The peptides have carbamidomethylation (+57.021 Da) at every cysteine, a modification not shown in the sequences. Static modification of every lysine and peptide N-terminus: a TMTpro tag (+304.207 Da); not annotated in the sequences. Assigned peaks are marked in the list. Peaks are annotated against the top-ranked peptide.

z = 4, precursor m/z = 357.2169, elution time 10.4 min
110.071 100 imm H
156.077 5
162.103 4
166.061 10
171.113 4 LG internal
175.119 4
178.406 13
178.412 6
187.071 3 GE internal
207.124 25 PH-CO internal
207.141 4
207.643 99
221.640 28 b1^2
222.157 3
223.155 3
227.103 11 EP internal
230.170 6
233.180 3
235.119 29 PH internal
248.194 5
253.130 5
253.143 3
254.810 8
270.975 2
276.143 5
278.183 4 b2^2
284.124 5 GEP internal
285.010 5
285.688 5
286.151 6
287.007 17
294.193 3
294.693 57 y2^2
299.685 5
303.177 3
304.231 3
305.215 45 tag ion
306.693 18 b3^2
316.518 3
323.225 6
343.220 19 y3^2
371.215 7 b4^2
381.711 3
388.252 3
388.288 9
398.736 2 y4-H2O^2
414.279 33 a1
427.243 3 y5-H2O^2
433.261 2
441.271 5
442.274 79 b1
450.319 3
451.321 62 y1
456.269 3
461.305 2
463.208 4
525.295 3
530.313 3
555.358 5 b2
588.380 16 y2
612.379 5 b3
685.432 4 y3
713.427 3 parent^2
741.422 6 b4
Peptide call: HLGEPHK
Confidence in the match: 99%
Mods: only the fixed ones
Molecular formula: C52[13C]14H106N14[15N]4O16
Theoretical neutral mass: 1424.8385 Da
Mass error: -0.0 ppm
Measured neutral mass: 1424.838 Da
Order not shown by the fragments: none

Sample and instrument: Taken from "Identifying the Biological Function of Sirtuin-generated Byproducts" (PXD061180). Species: Homo sapiens. Sample conditions: strain: HCT116; material: cell lysate; extract: soluble fraction after 48-58 °C heat gradient; multiplexed treatments: water control, O-acetyl-ADP-ribose, ADP-ribose, nicotinamide, NAD, AMP (1 mM each). Protease for the digest: trypsin. Measured on Orbitrap Fusion Lumos (HCD).